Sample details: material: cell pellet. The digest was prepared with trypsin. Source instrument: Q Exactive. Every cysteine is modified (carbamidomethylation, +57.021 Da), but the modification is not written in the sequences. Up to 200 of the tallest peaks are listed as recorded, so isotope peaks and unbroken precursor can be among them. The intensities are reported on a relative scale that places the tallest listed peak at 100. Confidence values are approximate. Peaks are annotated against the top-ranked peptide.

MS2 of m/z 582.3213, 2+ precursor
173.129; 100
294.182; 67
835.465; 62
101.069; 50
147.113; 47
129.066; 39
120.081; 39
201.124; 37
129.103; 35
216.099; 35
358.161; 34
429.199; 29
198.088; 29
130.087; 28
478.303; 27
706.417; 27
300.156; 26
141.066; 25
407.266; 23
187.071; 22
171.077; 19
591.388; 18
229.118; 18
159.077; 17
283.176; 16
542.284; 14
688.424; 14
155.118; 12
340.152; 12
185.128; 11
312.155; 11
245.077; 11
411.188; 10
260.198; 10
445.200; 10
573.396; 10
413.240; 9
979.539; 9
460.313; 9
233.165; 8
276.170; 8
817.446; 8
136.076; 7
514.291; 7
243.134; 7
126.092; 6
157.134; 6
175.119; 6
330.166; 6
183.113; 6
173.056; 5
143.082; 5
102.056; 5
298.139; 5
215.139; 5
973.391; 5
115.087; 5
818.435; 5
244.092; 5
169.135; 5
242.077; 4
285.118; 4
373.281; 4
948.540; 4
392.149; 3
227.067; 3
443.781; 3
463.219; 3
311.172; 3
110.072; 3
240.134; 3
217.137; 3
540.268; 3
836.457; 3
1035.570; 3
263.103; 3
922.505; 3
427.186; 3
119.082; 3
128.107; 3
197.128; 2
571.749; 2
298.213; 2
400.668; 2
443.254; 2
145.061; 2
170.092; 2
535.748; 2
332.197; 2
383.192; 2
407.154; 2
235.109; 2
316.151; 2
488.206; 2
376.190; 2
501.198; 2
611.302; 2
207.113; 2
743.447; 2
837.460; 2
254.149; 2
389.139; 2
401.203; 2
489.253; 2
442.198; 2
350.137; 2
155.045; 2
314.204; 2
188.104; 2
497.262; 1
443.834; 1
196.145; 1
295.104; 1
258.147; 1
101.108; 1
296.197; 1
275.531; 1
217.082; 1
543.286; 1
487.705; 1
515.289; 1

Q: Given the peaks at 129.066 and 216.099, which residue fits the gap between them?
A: Gap 87.033: serine (S), residue mass 87.032.

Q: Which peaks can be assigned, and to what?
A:
a2	101.07
Imm-K	101.11
Imm-E	102.06
Imm-F	120.08
b2	129.07
y1-H2O	129.10
y1-NH3	130.09
internal AS-H2O	141.07
y1	147.11
internal IA-CO	157.13
internal AS	159.08
internal SL-CO	173.13
internal SL-H2O	183.11
internal IA	185.13
a3	188.10
b3-H2O	198.09
internal SL	201.12
internal LE-CO	215.14
b3	216.10
internal ED-CO	217.08
internal ED-H2O	227.07
internal DI	229.12
internal LE	243.13
internal ED	245.08
y2-H2O	276.17
y2	294.18
y5²⁺	296.20
internal IAL	298.21
internal DIA	300.16
b4-H2O	311.17
internal SLE-H2O	312.16
internal SLE	330.17
internal ALF	332.20
internal LED-H2O	340.15
internal LED	358.16
internal ASLE	401.20
y3	407.27
internal DIAL	413.24
internal EDIA	429.20
y4	478.30
y5	591.39
y6	706.42
y7-H2O	817.45
y7-NH3	818.44
y7	835.47
y8	948.54
y9	1035.57

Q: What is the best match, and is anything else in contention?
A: GASLEDIALFK (prob. 99%)
Further peaks fit a co-eluting peptide: ADGSFDLSLLK, charge 2, m/z 583.31; its peaks: b2 187.07, b3 244.09, y2 260.20, y3 373.28, y4 460.31, y5 573.40, y6 688.42